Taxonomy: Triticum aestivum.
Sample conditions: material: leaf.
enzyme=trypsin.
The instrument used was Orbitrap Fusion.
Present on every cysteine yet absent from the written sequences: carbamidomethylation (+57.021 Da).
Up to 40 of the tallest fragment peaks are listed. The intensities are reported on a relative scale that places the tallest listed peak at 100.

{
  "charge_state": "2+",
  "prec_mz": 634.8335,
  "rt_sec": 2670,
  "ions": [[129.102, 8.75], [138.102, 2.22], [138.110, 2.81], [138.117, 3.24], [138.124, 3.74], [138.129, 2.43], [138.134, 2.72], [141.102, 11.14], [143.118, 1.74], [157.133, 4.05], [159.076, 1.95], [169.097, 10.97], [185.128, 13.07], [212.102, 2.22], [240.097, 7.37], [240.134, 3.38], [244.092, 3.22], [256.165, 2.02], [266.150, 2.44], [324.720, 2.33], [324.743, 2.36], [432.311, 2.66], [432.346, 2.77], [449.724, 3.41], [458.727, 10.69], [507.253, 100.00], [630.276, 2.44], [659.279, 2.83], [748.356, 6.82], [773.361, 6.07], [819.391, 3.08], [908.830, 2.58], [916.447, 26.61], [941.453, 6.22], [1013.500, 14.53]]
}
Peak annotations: int. AP-CO (141.102), a2 (157.133), int. SA (159.076), int. AP (169.097), b2 (185.128), b3 (256.165), int. APP (266.150), y9-H2O^2 (449.724), y9^2 (458.727), y10^2 (507.253), y6-NH3 (630.276), y7 (748.356), y8 (819.391), y9 (916.447), y10 (1013.500)
Top hit: AIAPPATESAQGR (very likely, 90%)
Monoisotopic mass: 1267.6521 Da
Precursor error: +0.3 ppm
Cleavages seen: 5 of 12
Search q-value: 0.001
Measured neutral mass: 1267.652 Da
Order not shown by the fragments: A1-I2, T7-R13